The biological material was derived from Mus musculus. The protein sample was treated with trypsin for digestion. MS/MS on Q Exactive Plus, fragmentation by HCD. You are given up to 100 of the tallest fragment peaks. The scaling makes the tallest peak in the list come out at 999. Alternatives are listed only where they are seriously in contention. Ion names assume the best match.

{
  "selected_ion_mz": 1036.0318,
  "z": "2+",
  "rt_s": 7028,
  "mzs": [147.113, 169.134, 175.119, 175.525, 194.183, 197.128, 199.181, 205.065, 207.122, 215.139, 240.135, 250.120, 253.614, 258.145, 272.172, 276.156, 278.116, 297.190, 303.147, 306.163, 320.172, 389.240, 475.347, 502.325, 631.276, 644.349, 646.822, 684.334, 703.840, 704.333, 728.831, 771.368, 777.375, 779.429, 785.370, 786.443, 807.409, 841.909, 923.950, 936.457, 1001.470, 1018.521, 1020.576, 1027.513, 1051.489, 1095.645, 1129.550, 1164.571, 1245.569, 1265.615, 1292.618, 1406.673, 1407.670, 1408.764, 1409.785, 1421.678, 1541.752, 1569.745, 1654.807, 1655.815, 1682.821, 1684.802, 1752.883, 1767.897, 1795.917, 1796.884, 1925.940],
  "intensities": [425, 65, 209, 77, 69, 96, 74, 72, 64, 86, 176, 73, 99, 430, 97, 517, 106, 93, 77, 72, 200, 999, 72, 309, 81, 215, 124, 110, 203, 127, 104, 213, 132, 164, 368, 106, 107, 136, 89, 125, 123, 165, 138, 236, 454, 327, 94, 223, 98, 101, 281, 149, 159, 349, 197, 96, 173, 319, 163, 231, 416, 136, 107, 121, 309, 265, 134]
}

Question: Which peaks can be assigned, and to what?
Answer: y1 +K 147.11, y2 +E 276.16, y3 +L 389.24, y4 +I 502.33, y6 +NY 779.43, y8 +LQ 1020.58, b2 +YR 320.17, b6 644.35, b7 +Y 807.41, b8 +E 936.46, b9 +D 1051.49, b10 +L 1164.57, b11 +Q 1292.62, b11(2+) 646.82, b12 +N 1406.67, b12(2+) 703.84, b13 +Y 1569.75, b13(2+) 785.37, b14 +I 1682.82, b14(2+) 841.91, b15 +L 1795.92, y2-H2O 258.15, b2-NH3 303.15, prec-NH3(2+) 1027.51, int(NY-CO) 250.12, int(NY) 278.12, b12 13C 1407.67

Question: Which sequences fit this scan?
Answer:
- YRGPGIYEDLQNYILEK 99%

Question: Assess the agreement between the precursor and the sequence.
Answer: The expected m/z is 1036.0284, making the error +3.3 ppm.

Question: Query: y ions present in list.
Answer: y1, y2, y3, y4, y6 and y8.

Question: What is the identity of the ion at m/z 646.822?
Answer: m/z 646.822 is due to b11(2+), that is, the first 11 residues (YRGPGIYEDLQ), charge 2+.

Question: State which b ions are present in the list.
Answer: b2, b6, b7, b8, b9, b10, b11, b12, b13, b14 and b15.